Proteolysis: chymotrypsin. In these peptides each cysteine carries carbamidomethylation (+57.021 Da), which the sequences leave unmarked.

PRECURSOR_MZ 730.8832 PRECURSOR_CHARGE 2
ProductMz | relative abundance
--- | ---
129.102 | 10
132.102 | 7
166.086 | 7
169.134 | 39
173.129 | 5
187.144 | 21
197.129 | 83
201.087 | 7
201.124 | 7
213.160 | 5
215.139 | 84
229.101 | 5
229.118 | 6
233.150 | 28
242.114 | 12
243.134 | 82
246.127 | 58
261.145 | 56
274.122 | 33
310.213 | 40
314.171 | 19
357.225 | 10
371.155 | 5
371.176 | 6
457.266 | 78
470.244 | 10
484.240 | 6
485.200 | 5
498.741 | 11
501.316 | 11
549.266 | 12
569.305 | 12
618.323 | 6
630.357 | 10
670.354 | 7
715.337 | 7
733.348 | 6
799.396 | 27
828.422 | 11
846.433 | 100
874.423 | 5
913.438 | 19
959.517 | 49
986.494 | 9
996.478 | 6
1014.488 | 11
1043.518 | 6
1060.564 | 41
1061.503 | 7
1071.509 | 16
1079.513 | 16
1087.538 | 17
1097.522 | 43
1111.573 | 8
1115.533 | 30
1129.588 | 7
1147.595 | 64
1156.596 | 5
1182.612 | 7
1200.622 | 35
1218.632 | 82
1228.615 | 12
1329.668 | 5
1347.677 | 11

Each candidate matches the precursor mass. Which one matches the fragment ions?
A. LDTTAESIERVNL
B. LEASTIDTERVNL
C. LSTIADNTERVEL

B

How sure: 0.99
Fragment ions:
mz,ion
132.102,y(1)
201.087,int EA
215.139,a(2)
229.118,y(2)-NH3
243.134,b(2)
314.171,b(3)
484.240,b(5)-H2O
501.316,y(4)
630.357,y(5)
828.422,y(7)-H2O
846.433,y(7)
959.517,y(8)
1060.564,y(9)
1129.588,y(10)-H2O
1147.595,y(10)
1200.622,y(11)-H2O
1218.632,y(11)
1329.668,b(12)
1347.677,y(12)